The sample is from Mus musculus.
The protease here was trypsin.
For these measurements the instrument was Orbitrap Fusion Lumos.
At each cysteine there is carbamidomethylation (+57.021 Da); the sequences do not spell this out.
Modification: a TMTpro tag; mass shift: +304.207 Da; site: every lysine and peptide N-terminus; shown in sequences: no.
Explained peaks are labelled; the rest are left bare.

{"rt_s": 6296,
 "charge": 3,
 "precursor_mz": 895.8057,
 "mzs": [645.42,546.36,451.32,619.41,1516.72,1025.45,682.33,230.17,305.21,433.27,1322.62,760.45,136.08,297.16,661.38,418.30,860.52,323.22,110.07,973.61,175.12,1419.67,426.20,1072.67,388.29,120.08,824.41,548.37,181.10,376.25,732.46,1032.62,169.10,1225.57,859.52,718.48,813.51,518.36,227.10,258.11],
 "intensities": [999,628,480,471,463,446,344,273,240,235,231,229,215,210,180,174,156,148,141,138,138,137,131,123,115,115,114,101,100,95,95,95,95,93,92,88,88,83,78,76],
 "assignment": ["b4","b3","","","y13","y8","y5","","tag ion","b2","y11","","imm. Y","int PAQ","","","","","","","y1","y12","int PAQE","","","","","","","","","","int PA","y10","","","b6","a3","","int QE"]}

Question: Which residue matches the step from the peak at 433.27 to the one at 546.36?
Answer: A difference of 113.09 is observed; it matches leucine or isoleucine (L/I), residue mass 113.08.

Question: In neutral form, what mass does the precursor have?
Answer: Using (m/z − 1.00728) × 3, the mass is 2684.395 Da.

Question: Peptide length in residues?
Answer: Residue count: 22.

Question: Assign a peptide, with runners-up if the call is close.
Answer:
- GAIVPAQEVPPPTVPMDYSWAR - 0.98

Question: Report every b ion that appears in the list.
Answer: b2, b3, b4 and b6.

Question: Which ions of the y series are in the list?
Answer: y1, y5, y8, y10, y11, y12 and y13.